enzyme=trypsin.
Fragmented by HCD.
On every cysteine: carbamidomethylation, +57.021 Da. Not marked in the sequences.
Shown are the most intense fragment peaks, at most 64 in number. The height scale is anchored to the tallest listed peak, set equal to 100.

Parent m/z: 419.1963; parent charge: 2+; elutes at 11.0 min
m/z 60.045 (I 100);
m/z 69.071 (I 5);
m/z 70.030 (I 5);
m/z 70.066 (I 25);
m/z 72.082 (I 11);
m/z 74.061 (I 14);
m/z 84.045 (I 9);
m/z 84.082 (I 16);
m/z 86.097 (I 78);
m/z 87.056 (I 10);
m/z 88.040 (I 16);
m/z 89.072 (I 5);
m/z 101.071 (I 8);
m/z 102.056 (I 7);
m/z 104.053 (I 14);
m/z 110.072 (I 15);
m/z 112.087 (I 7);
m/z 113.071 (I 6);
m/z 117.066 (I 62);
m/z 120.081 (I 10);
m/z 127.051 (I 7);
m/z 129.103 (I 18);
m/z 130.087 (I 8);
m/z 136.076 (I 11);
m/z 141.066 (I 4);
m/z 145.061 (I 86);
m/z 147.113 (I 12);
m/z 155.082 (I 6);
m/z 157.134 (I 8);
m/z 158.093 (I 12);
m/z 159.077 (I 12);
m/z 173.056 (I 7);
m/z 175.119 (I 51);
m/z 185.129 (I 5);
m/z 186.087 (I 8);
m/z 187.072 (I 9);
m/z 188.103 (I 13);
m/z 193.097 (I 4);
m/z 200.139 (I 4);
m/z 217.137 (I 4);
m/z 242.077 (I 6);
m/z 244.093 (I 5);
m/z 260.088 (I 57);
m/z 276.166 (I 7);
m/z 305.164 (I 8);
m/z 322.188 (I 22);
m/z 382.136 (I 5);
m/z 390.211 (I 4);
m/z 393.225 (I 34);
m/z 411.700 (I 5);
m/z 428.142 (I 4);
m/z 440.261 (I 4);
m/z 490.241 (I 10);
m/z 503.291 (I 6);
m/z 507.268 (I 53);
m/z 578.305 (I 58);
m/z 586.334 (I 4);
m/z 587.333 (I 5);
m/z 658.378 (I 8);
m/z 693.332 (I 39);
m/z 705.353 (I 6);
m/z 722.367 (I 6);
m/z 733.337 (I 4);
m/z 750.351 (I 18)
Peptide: SGDANAFR - 99%
PTMs: none; Chemical formula: C34H52N12O13; Explained intensity: 65%; Bond coverage: 7 of 7; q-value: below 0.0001
Peak labels:
- 175.119: y1
- 322.188: y2
- 393.225: y3
- 507.268: y4
- 578.305: y5
- 693.332: y6
- 750.351: y7
- 145.061: b2
- 260.088: b3
- 158.093: y1-NH3
- 305.164: y2-NH3
- 490.241: y4-NH3
- 127.051: b2-H2O
- 242.077: b3-H2O
- 428.142: b5-NH3
- 60.045: a1
- 117.066: a2
- 159.077: internal DA-CO
- 173.056: internal GD
- 186.087: internal AN
- 187.072: internal DA
- 244.093: internal GDA
- 87.056: Imm-N
- 88.040: Imm-D
- 112.087: Imm-R-NH3
- 120.081: Imm-F